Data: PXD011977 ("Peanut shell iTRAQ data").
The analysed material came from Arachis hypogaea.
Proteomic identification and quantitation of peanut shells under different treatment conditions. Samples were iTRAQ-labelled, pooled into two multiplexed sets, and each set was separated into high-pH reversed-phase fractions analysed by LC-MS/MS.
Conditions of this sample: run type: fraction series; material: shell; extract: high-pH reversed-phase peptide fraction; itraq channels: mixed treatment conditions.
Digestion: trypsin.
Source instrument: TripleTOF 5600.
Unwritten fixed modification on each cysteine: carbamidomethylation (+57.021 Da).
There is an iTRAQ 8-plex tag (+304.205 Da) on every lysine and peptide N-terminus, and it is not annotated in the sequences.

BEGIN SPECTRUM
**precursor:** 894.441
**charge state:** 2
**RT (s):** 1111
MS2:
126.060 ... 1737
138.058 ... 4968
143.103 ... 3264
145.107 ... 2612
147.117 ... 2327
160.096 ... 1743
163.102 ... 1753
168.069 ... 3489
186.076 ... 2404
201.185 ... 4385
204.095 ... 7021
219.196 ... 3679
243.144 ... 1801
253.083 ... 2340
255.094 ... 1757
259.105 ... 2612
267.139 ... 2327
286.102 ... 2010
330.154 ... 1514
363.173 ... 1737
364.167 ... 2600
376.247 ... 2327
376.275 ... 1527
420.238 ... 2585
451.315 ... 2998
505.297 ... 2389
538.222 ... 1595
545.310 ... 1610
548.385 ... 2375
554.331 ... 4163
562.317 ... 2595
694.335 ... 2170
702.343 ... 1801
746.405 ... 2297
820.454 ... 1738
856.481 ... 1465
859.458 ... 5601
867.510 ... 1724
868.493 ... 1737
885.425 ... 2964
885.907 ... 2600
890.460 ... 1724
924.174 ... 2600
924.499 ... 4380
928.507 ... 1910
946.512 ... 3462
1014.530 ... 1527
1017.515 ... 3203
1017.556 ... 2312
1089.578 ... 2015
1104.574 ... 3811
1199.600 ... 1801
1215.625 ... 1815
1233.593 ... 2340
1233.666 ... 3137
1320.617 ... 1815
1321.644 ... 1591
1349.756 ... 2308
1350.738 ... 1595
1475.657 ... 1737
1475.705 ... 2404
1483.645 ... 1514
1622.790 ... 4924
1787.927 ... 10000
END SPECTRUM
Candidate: AEGPSLSASESSNTF
Probability: 0.99
Mods: only the fixed ones | Molecular formula: C68[13C]7H118N19[15N]O30 | Monoisotopic mass: 1786.8528 Da | Explained intensity: 23% | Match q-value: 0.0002 | Source protein: BZIP domain-containing protein (Ahy_A01g004260, A0A445EVB3) | Stretches of unproven order: P4-S5, L6-S7, E10-N13
Marked peaks:
267.139 y2+
363.173 y3-H2O+
376.247 b1+
505.297 b2+
538.222 y5-NH3+
562.317 b3+
746.405 b5+
885.425 p-H2O++
885.907 p-NH3++
928.507 b7-H2O+
946.512 b7+
1017.556 b8+
1104.574 b9+
1215.625 b10-H2O+
1622.790 b14+